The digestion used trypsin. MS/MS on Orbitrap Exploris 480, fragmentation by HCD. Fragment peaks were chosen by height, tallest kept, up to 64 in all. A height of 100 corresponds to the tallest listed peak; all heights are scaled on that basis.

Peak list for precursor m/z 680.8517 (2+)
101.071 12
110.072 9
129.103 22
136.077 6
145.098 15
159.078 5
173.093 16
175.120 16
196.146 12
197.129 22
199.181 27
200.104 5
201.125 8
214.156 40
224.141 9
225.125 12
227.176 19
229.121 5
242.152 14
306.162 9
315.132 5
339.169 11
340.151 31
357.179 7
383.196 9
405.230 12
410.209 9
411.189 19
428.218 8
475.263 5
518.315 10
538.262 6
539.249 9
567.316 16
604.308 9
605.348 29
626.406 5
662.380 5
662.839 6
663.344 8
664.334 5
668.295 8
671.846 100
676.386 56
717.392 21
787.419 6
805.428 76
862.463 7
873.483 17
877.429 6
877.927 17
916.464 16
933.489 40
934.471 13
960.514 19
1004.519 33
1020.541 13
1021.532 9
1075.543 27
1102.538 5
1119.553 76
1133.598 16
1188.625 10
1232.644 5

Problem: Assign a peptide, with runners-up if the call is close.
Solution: QLDAQEASLVMR
How sure: 99%
Next best: none found

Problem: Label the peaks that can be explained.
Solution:
| m/z | ion |
|---|---|
| 101.071 | a1 |
| 159.078 | int(AS) |
| 175.120 | y1 |
| 200.104 | int(AQ) |
| 201.125 | int(SL) |
| 214.156 | a2 |
| 224.141 | b2-H2O |
| 225.125 | b2-NH3 |
| 229.121 | int(LD) |
| 242.152 | b2 |
| 306.162 | y2 |
| 315.132 | int(DAQ) |
| 339.169 | b3-H2O |
| 340.151 | b3-NH3 |
| 357.179 | b3 |
| 405.230 | y3 |
| 410.209 | b4-H2O |
| 411.189 | b4-NH3 |
| 428.218 | b4 |
| 518.315 | y4 |
| 538.262 | b5-H2O |
| 539.249 | b5-NH3 |
| 605.348 | y5 |
| 668.295 | b6-NH3 |
| 671.846 | parent-H2O++ |
| 676.386 | y6 |
| 787.419 | y7-H2O |
| 805.428 | y7 |
| 916.464 | y8-NH3 |
| 933.489 | y8 |
| 1004.519 | y9 |
| 1119.553 | y10 |
| 1232.644 | y11 |
Apparently also in the isolation window: TALDSGVLENVSR [z=2] - b2 173.093, y4 475.263, y5 604.308, y6 717.392, y8 873.483, y9 960.514, y10 1075.543, y11 1188.625